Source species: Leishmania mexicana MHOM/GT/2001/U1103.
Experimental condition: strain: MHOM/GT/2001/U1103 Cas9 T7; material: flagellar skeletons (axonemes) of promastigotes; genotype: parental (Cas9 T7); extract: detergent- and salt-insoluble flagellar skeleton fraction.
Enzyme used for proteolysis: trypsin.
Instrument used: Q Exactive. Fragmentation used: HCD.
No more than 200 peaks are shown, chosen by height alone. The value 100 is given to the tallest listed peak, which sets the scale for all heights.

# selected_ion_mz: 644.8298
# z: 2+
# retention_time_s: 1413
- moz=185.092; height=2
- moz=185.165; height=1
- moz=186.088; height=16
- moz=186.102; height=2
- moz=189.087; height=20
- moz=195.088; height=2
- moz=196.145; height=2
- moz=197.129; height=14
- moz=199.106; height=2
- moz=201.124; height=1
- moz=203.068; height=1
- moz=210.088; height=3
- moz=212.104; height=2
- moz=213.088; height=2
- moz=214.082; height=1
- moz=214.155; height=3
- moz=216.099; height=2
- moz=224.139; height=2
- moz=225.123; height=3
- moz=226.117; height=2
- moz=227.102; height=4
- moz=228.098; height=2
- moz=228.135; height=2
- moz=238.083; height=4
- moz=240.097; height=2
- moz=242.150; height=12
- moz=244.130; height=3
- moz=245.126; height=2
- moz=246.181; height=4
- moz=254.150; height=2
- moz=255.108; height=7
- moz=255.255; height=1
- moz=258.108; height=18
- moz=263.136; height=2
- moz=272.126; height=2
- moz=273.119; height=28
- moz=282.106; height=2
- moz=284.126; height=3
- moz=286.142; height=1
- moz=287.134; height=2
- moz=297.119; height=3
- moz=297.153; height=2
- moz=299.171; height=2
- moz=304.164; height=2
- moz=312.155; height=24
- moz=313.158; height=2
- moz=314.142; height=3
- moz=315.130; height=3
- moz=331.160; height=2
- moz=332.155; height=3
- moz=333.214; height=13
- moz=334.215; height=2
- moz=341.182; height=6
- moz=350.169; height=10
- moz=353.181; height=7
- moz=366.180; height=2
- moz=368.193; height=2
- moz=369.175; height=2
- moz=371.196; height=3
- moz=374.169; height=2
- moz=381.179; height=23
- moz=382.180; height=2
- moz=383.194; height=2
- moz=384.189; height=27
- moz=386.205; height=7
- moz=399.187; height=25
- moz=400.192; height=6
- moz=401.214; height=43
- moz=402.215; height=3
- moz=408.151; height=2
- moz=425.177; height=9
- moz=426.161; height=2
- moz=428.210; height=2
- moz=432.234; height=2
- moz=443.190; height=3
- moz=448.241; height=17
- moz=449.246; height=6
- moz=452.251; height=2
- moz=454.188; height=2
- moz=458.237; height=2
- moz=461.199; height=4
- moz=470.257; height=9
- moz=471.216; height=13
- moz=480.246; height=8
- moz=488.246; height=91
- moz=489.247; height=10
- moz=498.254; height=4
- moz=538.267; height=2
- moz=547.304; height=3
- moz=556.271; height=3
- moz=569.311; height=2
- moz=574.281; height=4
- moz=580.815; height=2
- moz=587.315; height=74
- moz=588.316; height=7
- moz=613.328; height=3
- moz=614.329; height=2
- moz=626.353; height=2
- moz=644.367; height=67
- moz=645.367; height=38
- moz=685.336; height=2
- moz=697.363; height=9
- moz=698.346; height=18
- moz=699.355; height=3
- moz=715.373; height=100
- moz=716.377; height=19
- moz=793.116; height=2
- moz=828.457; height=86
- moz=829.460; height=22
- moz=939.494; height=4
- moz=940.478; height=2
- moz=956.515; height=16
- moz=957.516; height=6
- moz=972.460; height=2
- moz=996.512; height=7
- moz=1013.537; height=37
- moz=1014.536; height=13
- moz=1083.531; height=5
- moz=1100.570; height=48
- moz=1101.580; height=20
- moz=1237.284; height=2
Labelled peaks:
- 304.164: y2 +ER
- 401.214: y3 +P
- 488.246: y4 +S
- 587.315: y5 +V
- 715.373: y6 +Q
- 828.457: y7 +L
- 956.515: y8 +Q
- 1013.537: y9 +G
- 1100.570: y10 +S
- 189.087: b2 +ST
- 461.199: b5 +SGQ
- 574.281: b6 +L
- 287.134: y2-NH3
- 384.189: y3-NH3
- 471.216: y4-NH3
- 697.363: y6-H2O
- 698.346: y6-NH3
- 939.494: y8-NH3
- 996.512: y9-NH3
- 258.108: b3-H2O
- 315.130: b4-H2O
- 443.190: b5-H2O
- 556.271: b6-H2O
- 185.092: int SP
- 186.088: int GQ
- 199.106: int PE-CO
- 214.155: int QL-CO
- 227.102: int PE
- 228.135: int QV
- 242.150: int QL
- 255.108: int SGQ-H2O
- 273.119: int SGQ
- 299.171: int GQL
- 374.169: int TSGQ
- 386.205: int SGQL
- 402.215: y3 iso1
- 489.247: y4 iso1
- 588.316: y5 iso1
- 699.355: y6-NH3 iso1
- 716.377: y6 iso1
- 829.460: y7 iso1
- 957.516: y8 iso1
- 1014.536: y9 iso1
- 1101.580: y10 iso1
Leading candidate: STSGQLQVSPER
Probability: 99%
Precursor error: +2.4 ppm
Matched intensity: 66%
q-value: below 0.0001
Protein match: Dynein heavy chain (LMXM_28_0610, E9AZM2)
Location: 2006-2017
Taxon: Leishmania mexicana
Observed mass: 1287.645 Da
Order taken from the database: S1-T2, E11-R12